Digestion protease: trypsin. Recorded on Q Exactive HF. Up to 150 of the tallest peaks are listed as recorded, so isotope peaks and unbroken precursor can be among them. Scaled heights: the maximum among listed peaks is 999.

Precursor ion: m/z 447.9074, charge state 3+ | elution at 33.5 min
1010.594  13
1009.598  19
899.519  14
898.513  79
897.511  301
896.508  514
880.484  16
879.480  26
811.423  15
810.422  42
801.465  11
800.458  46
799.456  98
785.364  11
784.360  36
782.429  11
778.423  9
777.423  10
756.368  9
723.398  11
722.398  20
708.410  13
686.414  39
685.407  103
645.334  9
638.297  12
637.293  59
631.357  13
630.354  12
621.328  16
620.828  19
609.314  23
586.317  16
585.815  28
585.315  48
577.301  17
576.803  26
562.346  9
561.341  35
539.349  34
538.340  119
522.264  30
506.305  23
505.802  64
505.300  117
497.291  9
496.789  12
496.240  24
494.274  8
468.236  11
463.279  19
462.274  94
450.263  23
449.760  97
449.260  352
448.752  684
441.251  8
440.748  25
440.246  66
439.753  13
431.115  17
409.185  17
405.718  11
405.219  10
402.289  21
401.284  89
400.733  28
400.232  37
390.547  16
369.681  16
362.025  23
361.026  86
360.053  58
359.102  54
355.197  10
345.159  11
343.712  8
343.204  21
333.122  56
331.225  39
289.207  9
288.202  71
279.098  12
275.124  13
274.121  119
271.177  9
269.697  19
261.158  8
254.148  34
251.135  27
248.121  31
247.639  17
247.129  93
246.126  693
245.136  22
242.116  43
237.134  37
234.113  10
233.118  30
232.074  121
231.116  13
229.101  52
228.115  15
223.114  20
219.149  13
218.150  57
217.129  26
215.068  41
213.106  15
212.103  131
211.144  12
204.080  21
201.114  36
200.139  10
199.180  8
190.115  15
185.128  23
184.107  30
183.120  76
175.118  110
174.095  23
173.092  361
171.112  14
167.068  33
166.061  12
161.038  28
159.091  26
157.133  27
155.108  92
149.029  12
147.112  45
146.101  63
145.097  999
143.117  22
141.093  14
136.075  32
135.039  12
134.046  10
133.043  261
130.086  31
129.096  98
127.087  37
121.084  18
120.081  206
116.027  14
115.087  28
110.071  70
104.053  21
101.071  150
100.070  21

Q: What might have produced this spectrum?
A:
1. TAC(cam)LPNFHLLR 99%

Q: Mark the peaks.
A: imm H at 110.071, imm F at 120.081, imm F M+1 at 121.084, imm C(cam) at 133.043, imm C(cam) M+1 at 134.046, a2 at 145.097, a2 M+1 at 146.101, b2 at 173.092, b2 M+1 at 174.095, y1 at 175.118, PN-CO internal at 184.107, AC(cam)-CO internal at 204.080, LP internal at 211.144, PN internal at 212.103, PN internal M+1 at 213.106, AC(cam) internal at 232.074, C(cam)L-CO internal at 246.126, C(cam)L-CO internal M+1 at 247.129, y2-NH3 at 271.177, C(cam)L internal at 274.121, C(cam)L internal M+1 at 275.124, y2 at 288.202, y2 M+1 at 289.207, b3 at 333.122, AC(cam)L internal at 345.159, y9+++ at 390.547, y6++ at 400.232, y6++ M+1 at 400.733, y3 at 401.284, y3 M+1 at 402.289, y7-NH3++ at 440.246, y7-NH3++ M+1 at 440.748, y7-NH3++ M+2 at 441.251, y8-NH3++ at 496.789, y8-NH3++ M+1 at 497.291, y8++ at 505.300, y8++ M+1 at 505.802, y8++ M+2 at 506.305, y4 at 538.340, y9-NH3++ at 576.803, y9-NH3++ M+1 at 577.301, y9++ at 585.315, y9++ M+1 at 585.815, y9++ M+2 at 586.317, PNFHL internal at 609.314, y10++ at 620.828, y10++ M+1 at 621.328, y5 at 685.407, y5 M+1 at 686.414, PNFHLL internal at 722.398, PNFHLL internal M+1 at 723.398, y6-NH3 at 782.429, y6 at 799.456, y6 M+1 at 800.458, y6 M+2 at 801.465, y7-NH3 at 879.480, y7-NH3 M+1 at 880.484, y7 at 896.508, y7 M+1 at 897.511, y7 M+2 at 898.513, y7 M+3 at 899.519, y8 at 1009.598, y8 M+1 at 1010.594